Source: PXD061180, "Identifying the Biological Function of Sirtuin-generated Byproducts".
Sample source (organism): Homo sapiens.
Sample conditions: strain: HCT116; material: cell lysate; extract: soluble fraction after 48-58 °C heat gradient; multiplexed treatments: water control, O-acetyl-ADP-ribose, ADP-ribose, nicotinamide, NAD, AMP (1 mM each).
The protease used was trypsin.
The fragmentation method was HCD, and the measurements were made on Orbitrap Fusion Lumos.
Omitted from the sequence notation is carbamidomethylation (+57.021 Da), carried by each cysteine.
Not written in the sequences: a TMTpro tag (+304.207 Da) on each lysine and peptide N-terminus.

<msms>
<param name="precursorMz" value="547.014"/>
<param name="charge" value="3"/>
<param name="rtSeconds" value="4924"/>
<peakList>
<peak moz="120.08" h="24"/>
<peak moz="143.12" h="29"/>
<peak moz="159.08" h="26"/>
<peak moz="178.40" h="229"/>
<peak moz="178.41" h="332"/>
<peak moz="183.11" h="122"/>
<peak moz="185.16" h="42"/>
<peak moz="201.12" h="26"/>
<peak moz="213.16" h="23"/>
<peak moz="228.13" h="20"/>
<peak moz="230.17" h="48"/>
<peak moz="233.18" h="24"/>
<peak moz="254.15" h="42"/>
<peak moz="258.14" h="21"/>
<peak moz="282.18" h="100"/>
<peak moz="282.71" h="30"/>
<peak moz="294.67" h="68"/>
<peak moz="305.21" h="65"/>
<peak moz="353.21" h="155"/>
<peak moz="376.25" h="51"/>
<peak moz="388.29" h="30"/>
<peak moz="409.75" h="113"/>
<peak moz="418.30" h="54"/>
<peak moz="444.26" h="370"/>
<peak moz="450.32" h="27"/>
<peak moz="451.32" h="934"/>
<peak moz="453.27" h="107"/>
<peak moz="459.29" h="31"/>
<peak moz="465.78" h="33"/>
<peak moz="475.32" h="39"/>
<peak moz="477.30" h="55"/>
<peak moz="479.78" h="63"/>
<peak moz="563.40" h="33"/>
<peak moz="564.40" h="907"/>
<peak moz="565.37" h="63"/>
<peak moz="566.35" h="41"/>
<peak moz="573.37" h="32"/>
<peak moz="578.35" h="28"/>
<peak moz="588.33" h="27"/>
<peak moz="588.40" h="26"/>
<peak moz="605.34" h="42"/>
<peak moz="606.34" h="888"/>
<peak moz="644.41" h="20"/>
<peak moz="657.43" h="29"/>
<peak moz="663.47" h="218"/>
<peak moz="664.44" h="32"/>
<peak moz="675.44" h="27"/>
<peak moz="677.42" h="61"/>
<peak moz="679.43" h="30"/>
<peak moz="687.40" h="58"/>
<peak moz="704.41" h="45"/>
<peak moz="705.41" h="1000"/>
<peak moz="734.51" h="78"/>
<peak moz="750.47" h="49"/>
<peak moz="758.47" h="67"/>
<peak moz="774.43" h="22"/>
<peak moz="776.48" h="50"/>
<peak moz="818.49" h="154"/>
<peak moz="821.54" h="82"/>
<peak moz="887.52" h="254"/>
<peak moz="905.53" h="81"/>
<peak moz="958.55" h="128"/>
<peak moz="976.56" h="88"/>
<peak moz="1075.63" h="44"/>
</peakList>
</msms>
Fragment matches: 451.32 -> y1, 564.40 -> y2, 282.71 -> y2++, 663.47 -> y3, 734.51 -> y4, 821.54 -> y5, 376.25 -> b1, 477.30 -> b2, 606.34 -> b3, 705.41 -> b4, 818.49 -> b5, 905.53 -> b6, 976.56 -> b7, 1075.63 -> b8, 459.29 -> b2-H2O, 588.33 -> b3-H2O, 687.40 -> b4-H2O, 887.52 -> b6-H2O, 958.55 -> b7-H2O, 578.35 -> a3, 677.42 -> a4, 159.08 -> internal-SA, 183.11 -> internal-LS-H2O, 185.16 -> internal-VL-CO, 201.12 -> internal-LS, 213.16 -> internal-VL, 258.14 -> internal-SAV, 305.21 -> cleaved tag
Possible identities:
#1 ATEVLSAVLK | 0.99
Elemental formula: C62[13C]14H133N13[15N]4O21
Theoretical neutral mass: 1638.0213 Da
Matched intensity: 69%